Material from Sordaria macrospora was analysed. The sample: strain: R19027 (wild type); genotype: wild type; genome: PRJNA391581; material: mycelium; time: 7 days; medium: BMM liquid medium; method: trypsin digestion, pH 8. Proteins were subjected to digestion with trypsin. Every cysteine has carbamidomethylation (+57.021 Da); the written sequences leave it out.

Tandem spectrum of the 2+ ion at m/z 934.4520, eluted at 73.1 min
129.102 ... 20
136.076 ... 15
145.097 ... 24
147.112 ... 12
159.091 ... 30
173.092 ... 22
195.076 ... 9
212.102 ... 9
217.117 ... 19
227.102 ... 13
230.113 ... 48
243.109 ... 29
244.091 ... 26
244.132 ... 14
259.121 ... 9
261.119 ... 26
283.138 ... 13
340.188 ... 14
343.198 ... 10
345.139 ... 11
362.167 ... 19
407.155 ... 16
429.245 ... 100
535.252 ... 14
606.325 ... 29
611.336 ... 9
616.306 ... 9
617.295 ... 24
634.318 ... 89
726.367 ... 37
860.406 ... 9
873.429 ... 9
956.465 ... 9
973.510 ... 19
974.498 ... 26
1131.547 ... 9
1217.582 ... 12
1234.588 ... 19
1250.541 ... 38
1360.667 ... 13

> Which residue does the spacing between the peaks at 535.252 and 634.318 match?
Delta = 99.066; match: valine (V) (residue mass 99.068).

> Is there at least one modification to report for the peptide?
None to report.

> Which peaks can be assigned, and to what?
261.119 y2 +QN, 362.167 y3 +T, 1234.588 y11, 244.132 b2 +KD, 535.252 b4 +QY, 634.318 b5 +V, 860.406 b7 +PE, 973.510 b8 +I, 1131.547 b10 +SA, 243.109 y2-H2O, 244.091 y2-NH3, 345.139 y3-NH3, 1217.582 y11-NH3, 227.102 b2-NH3, 616.306 b5-H2O, 617.295 b5-NH3, 956.465 b8-NH3, 606.325 a5, 340.188 int(PEI), 407.155 int(DQY), 611.336 int(PEISAL), 136.076 imm. Y

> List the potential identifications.
KDQYVPEISALDFTQN
Certainty: 90%